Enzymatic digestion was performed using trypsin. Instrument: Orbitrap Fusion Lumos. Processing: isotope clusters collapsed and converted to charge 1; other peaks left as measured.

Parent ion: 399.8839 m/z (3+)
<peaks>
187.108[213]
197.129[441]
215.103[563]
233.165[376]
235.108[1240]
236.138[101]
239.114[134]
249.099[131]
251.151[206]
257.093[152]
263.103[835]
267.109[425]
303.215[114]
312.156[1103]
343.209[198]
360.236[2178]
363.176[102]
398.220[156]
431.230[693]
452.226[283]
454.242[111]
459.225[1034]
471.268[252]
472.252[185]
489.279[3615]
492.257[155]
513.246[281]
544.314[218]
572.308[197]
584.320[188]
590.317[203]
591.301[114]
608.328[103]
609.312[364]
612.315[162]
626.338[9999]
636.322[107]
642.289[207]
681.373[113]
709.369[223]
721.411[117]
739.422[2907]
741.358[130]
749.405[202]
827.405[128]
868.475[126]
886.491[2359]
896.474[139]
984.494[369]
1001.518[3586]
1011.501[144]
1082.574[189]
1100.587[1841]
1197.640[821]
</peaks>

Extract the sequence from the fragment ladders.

The precursor appears at m/z 399.8839 with charge 3+; its neutral mass is 1196.630 Da.

y ladder, starting at 19.018 for water plus a proton, read from the C-terminus:
y2 303.215: +284.197 = perhaps K + R (order unknown)
y3 360.236: +57.021 = G
y4 489.279: +129.043 = E
y5 626.338: +137.059 = H
y6 739.422: +113.084 = L/I
y7 886.491: +147.069 = F
y8 1001.518: +115.027 = D
y9 1100.587: +99.069 = V
Mass difference, last y ion to MH+: 97.05 = P

The b series is read from the N-terminus and starts from a proton (1.007):
b2 197.129: +196.122 = perhaps P + V (order unknown)
b3 312.156: +115.027 = D
b4 459.225: +147.069 = F
b5 572.308: +113.083 = L/I
b6 709.369: +137.061 = H

Combined: PVDFLHEG[284.197 Da]. These steps give only the mass of each gap. Mass does not tell L from I, so L stands for either.

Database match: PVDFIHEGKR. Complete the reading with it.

284.197 Da is KR, whose residues add up to 284.196.
Whole peptide: calculated 1196.630 Da, measured 1196.630.

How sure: 0.99
Fragment matches:
303.22: y(2)
360.24: y(3)
489.28: y(4)
626.34: y(5)
739.42: y(6)
886.49: y(7)
1001.52: y(8)
1100.59: y(9)
197.13: b(2)
312.16: b(3)
459.23: b(4)
572.31: b(5)
709.37: b(6)
343.21: y(3)-NH3
471.27: y(4)-H2O
472.25: y(4)-NH3
236.14: y(4)-H2O^2
608.33: y(5)-H2O
609.31: y(5)-NH3
721.41: y(6)-H2O
868.48: y(7)-H2O
984.49: y(8)-NH3
492.26: y(8)-H2O^2
1082.57: y(9)-H2O
431.23: a(4)
544.31: a(5)
681.37: a(6)
1197.64: parent
187.11: int(VD-CO)
215.10: int(VD)
235.11: int(DF-CO)
239.11: int(HE-CO)
249.10: int(HE-H2O)
251.15: int(IH)
263.10: int(DF)
267.11: int(HE)
398.22: int(FIH)
452.23: int(HEGK)
513.25: int(DFIH)